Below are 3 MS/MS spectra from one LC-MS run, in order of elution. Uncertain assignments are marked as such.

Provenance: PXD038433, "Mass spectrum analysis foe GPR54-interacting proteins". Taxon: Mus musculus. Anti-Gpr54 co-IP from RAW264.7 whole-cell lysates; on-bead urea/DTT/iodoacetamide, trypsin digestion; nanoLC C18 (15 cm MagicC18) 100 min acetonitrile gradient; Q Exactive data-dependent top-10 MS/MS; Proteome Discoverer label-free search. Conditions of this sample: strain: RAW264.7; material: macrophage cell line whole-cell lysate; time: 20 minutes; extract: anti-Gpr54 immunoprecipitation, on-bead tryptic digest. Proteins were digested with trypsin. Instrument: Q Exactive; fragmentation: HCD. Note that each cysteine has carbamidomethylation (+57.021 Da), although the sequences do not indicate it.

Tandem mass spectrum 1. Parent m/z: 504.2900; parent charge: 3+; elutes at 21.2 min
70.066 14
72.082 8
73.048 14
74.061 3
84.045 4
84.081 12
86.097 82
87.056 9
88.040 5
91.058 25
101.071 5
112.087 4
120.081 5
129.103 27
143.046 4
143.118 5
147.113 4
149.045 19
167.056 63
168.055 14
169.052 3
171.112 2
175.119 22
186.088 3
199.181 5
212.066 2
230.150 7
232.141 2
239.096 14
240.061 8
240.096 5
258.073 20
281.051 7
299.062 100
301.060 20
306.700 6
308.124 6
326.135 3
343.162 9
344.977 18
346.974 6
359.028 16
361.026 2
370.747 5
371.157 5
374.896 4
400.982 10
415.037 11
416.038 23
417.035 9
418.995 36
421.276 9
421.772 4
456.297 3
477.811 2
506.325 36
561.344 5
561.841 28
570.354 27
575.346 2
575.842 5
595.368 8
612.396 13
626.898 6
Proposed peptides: not identified

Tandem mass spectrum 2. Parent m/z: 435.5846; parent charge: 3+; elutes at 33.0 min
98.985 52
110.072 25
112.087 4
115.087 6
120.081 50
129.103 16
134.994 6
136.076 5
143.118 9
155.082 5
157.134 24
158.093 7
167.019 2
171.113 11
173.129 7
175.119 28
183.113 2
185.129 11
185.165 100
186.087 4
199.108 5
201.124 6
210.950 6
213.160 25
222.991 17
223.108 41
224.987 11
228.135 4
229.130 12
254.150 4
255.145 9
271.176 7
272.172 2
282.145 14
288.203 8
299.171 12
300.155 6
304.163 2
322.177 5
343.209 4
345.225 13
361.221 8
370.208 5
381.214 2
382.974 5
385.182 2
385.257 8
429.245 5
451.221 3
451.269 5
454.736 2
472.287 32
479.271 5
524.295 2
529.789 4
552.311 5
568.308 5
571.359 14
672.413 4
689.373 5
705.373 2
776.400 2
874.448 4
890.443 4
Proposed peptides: none found

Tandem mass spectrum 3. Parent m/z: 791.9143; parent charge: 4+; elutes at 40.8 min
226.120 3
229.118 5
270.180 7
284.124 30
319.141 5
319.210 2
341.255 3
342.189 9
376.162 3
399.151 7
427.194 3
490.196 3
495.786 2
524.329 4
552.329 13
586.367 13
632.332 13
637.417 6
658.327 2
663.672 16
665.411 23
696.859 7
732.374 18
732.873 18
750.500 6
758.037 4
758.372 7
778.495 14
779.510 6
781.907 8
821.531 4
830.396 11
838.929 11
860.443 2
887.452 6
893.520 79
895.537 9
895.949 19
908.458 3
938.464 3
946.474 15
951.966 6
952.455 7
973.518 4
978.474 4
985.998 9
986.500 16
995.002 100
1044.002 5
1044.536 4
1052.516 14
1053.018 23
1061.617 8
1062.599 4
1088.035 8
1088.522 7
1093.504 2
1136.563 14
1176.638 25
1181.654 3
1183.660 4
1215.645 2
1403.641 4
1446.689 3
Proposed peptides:
1. GQRPIILDPADPTNNVAEGYRWDIVAQR (high, 99%)
Peak identities:
226.120 3 ?
229.118 5 LD internal
270.180 7 ?
284.124 30 DPA internal
319.141 5 ?
319.210 2 ?
341.255 3 ?
342.189 9 b_3
376.162 3 ?
399.151 7 DPAD internal
427.194 3 PTNN internal
490.196 3 ?
495.786 2 b_9(2+)
524.329 4 a_5
552.329 13 b_5
586.367 13 y_5
632.332 13 y_10(2+)
637.417 6 a_6
658.327 2 ?
663.672 16 y_17(3+)
665.411 23 b_6
696.859 7 y_11(2+)
732.374 18 y_12(2+)
732.873 18 y_12(2+) M+1
750.500 6 a_7
758.037 4 y_20(3+)
758.372 7 y_20(3+) M+1
778.495 14 b_7
779.510 6 ?
781.907 8 y_13(2+)
821.531 4 ?
830.396 11 ?
838.929 11 y_14(2+)
860.443 2 ?
887.452 6 ?
893.520 79 b_8
895.537 9 ?
895.949 19 y_15(2+)
908.458 3 ?
938.464 3 ?
946.474 15 y_16(2+)
951.966 6 ?
952.455 7 ?
973.518 4 ?
978.474 4 ?
985.998 9 y_17-18(2+)
986.500 16 y_17-17(2+)
995.002 100 y_17(2+)
1044.002 5 y_18-17(2+)
1044.536 4 ?
1052.516 14 y_18(2+)
1053.018 23 b_20-17(2+)
1061.617 8 b_10
1062.599 4 ?
1088.035 8 y_19(2+)
1088.522 7 ?
1093.504 2 ?
1136.563 14 y_20(2+)
1176.638 25 b_11
1181.654 3 ?
1183.660 4 ?
1215.645 2 ?
1403.641 4 ?
1446.689 3 ?